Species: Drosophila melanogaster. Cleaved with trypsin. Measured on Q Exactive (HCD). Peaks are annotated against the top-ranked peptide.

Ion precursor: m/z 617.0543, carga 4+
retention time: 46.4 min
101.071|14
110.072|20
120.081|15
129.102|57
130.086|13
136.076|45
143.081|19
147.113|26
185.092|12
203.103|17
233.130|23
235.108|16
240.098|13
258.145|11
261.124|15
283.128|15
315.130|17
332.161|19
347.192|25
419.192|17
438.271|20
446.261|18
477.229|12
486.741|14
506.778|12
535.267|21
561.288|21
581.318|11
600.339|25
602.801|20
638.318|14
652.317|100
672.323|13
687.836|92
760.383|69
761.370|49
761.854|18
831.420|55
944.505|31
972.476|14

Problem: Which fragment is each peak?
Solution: y1+ +K at 147.113, y3+ +AE at 347.192, y4+ +V at 446.261, y5+ +D at 561.288, y7+ +AQ at 760.383, y8+ +A at 831.420, y9+ +L at 944.505, b9+ at 972.476, b9++ at 486.741, b10++ +P at 535.267, b12++ +YA at 652.317, b13++ +A at 687.836, y1-H2O+ at 129.102, y1-NH3+ at 130.086, y2-H2O+ at 258.145, y6-NH3+ at 672.323, int. AA at 143.081, int. SP at 185.092, int. PY-CO at 233.130, int. YA at 235.108, int. PY at 261.124, int. AQD at 315.130, int. PYA at 332.161, int. ASPY at 419.192, imm. Q at 101.071, imm. Y at 136.076

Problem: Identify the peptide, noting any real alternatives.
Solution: {"VKADRDEASPYAAM(+15.99)LAAQDVAEK": 0.99}

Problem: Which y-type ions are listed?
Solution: y1, y3, y4, y5, y7, y8 and y9.

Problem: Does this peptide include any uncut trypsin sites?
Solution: 2 missed: after K2 and R5.

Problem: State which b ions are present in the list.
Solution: b9, b10, b12 and b13.

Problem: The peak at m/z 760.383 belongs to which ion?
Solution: mz=760.383; ion=y7+; description=the last 7 residues (AQDVAEK), charge 1+